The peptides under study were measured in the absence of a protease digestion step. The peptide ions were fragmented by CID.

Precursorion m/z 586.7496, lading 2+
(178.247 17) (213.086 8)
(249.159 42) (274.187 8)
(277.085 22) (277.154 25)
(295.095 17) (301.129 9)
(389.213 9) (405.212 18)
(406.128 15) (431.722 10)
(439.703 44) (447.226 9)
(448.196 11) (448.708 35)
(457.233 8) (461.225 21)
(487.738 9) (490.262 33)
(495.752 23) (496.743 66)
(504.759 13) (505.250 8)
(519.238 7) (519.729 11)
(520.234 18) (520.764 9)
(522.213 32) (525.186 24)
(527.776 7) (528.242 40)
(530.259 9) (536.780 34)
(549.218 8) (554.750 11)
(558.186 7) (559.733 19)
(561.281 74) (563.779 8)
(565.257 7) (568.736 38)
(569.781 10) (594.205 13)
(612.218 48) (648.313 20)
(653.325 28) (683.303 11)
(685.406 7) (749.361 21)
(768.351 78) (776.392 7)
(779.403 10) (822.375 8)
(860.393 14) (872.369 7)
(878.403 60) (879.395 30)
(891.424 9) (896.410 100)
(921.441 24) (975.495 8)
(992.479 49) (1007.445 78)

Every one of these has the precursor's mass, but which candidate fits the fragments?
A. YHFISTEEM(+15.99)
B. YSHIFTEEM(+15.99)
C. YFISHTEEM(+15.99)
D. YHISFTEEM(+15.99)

Answer: A, YHFISTEEM(+15.99). Series b and y, matched ions: 12 for A, 7 for B, 7 for C and 9 for D.

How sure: 99%
Matched peaks:
- y2, 295.095
- y4, 525.186
- y5, 612.218
- y7, 872.369
- b2, 301.129
- b3, 448.196
- b4, 561.281
- b5, 648.313
- b6, 749.361
- b7, 878.403
- b7²⁺, 439.703
- b8, 1007.445
- y2-H2O, 277.085
- y3-H2O, 406.128
- y5-H2O, 594.205
- b7-H2O, 860.393
- precursor-CH4SO²⁺, 554.750
Probably co-isolated: NPADSISHVAY, 2+, precursor 587.28. Ions: y7 776.392, b8 822.375, y8 891.424, b9 921.441, b10 992.479